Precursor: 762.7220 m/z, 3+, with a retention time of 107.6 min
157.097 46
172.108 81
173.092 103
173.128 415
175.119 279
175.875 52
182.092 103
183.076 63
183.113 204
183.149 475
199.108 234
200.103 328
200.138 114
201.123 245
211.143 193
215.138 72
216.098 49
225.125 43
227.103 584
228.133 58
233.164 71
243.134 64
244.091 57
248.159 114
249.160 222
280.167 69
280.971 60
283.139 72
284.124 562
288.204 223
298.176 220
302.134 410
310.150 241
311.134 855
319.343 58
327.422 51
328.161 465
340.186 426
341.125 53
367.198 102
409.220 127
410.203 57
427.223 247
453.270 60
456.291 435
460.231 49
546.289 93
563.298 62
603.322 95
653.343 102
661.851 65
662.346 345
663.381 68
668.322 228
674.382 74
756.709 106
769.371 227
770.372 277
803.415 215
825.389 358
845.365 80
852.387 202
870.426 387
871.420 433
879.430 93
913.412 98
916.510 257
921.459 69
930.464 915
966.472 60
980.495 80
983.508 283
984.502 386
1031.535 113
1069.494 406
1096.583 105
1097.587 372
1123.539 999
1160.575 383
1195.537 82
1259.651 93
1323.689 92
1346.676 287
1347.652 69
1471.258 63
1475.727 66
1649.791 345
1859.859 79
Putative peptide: QAQVPISSESVEDIEKEELR
Estimated confidence: confident, 99%
Mass error: +2.4 ppm
Cleavages seen: 15 of 19
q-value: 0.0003
Protein's organism: Mus musculus
Annotation: 172.11 is a(2); 175.12 is y(1); 182.09 is b(2)-H2O; 183.08 is b(2)-NH3; 200.10 is b(2); 280.17 is internal PIS-H2O; 288.20 is y(2); 298.18 is internal PIS; 310.15 is b(3)-H2O; 311.13 is b(3)-NH3; 328.16 is b(3); 409.22 is b(4)-H2O; 410.20 is b(4)-NH3; 427.22 is b(4); 546.29 is y(4); 674.38 is y(5); 756.71 is parent-H2O+++; 803.42 is y(6); 825.39 is y(14)++; 916.51 is y(7); 921.46 is y(16)-H2O++; 930.46 is y(16)++; 1031.54 is y(8); 1160.58 is y(9); 1259.65 is y(10); 1346.68 is y(11); 1475.73 is y(12); 1649.79 is y(14)

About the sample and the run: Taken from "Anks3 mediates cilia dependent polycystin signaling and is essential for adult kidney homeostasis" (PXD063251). The sample analysed here came from Mus musculus. The sample: strain: Pkd1 flox/flox; Pax8rtTA; TetOCre; material: primary kidney cell culture; extract: anti-Anks3 immunoprecipitate, 75 kDa gel band. The digest was prepared with trypsin. What were the spectra measured on? Q Exactive Plus.